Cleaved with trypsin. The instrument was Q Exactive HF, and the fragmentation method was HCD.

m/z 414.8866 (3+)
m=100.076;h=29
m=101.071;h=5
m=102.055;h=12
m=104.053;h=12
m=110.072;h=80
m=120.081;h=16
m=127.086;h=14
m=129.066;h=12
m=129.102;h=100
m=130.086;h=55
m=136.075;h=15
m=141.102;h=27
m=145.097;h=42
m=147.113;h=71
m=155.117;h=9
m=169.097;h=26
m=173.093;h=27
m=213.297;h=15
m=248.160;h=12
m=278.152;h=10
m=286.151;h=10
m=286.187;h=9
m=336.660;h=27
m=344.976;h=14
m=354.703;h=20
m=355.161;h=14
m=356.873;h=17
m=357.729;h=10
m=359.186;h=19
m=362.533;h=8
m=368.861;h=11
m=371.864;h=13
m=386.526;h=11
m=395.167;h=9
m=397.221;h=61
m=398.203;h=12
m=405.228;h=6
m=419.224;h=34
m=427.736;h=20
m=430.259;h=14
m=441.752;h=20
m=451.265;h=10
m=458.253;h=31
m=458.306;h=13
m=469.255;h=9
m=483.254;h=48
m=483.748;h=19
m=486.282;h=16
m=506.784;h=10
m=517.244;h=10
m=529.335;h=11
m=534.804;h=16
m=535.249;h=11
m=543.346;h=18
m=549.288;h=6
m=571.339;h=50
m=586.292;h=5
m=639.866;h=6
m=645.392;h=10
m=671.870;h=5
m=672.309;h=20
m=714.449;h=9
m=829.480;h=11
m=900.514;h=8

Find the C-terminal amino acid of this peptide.
It is lysine (K).

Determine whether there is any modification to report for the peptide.
No, there is none to report.

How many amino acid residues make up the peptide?
Length: 10 residues.

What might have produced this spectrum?
RMAVLHEQMK
Probability correct: 99%
Not ruled out: none

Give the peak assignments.
129.102 y1-H2O+; 110.072 imm. H; 147.113 y1+; 130.086 y1-NH3+; 571.339 b5+; 483.254 b8++; 419.224 b7++; 458.253 b4+; 336.660 y5++; 672.309 y5+; 354.703 b6++; 359.186 b3+; 543.346 a5+; 430.259 a4+; 104.053 imm. M; 102.055 imm. E; 535.249 y4+; 278.152 y2+; 517.244 y4-H2O+; 469.255 y8-H2O++; 395.167 internal-HEQ; 101.071 imm. Q

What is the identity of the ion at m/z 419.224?
The signal at m/z 419.224 is annotated b7++: the first 7 residues (RMAVLHE), charge 2+.

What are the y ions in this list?
y1, y2, y4 and y5.